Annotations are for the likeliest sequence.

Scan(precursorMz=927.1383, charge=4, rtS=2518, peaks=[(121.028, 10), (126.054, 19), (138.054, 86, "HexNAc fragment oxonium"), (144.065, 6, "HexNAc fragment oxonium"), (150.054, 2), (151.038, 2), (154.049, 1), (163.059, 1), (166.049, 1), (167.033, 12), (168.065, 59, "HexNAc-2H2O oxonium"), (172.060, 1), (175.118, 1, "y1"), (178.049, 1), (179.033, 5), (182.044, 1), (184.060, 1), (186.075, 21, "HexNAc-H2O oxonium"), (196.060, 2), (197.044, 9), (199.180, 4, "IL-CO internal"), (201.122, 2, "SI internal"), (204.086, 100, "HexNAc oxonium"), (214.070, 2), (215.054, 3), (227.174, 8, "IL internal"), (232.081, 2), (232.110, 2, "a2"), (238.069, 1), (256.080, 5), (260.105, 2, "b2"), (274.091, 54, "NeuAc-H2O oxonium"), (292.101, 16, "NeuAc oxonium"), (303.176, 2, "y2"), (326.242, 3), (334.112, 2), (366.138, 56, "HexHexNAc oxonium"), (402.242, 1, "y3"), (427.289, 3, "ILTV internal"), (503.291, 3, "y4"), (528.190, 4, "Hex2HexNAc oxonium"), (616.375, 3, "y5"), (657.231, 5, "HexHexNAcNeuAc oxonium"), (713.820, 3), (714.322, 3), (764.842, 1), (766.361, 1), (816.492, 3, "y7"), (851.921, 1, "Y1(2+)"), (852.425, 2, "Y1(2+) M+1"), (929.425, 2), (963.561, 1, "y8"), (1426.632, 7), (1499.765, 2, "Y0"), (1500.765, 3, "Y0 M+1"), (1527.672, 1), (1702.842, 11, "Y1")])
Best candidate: C(+57.02)VYN(+2204.77)FSILTVQR selected as M+1, 90%
PTMs: carbamidomethylation on C1 and an N-glycan of composition HexNAc4Hex5NeuAc2 on N4
Formula: C151H242N24O80S
Backbone bonds with an ion: 8 of 11
Protein's organism: Equus caballus

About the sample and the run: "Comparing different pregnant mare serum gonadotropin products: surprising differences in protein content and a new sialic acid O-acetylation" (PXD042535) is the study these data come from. Source organism: Equus caballus. Enzyme: trypsin. These spectra were measured on Q Exactive.